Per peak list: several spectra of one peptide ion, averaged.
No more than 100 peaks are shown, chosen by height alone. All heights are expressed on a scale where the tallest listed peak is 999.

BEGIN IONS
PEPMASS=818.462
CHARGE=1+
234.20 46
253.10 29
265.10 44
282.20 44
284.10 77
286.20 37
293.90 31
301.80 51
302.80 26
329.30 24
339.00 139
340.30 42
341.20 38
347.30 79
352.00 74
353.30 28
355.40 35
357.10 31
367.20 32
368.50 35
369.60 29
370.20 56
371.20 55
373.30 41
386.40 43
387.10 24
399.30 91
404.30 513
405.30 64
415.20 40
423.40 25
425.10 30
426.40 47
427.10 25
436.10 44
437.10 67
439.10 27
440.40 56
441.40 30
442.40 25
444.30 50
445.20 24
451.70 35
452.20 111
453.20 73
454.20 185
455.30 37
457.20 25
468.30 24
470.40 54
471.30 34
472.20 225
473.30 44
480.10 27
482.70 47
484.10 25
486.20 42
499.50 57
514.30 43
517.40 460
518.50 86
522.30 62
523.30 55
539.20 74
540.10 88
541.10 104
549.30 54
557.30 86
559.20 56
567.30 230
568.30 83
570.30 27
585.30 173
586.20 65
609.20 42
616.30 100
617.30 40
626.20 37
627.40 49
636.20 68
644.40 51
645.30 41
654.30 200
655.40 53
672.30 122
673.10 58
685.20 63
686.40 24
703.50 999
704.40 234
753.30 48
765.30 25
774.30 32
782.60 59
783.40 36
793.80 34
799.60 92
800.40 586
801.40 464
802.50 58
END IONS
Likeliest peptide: DSVIGLSK [very strong]
Modified residues: none; Molecular formula: C35H63N9O13; Intensity explained: 52%; Protein: GTP cyclohydrolase 1 (folE, P0A6T5); Taxon: Escherichia coli; Order not shown by the fragments: none
Annotation:
| m/z | ion |
|---|---|
| 404.30 | y4+ |
| 517.40 | y5+ +I |
| 616.30 | y6+ +V |
| 703.50 | y7+ +S |
| 472.20 | b5+ |
| 585.30 | b6+ +L |
| 672.30 | b7+ +S |
| 454.20 | b5-H2O+ |
| 567.30 | b6-H2O+ |
| 654.30 | b7-H2O+ |
| 557.30 | a6+ |
| 800.40 | precursor-H2O+ |
| 405.30 | y4+ isotope |
| 455.30 | b5-H2O+ isotope |
| 473.30 | b5+ isotope |
| 518.50 | y5+ isotope |
| 568.30 | b6-H2O+ isotope |
| 586.20 | b6+ isotope |
| 617.30 | y6+ isotope |
| 655.40 | b7-H2O+ isotope |
| 704.40 | y7+ isotope |

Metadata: The sample was obtained from Escherichia coli. MS/MS fragmentation: CID. Expect fragment mass errors of up to 0.5 m/z.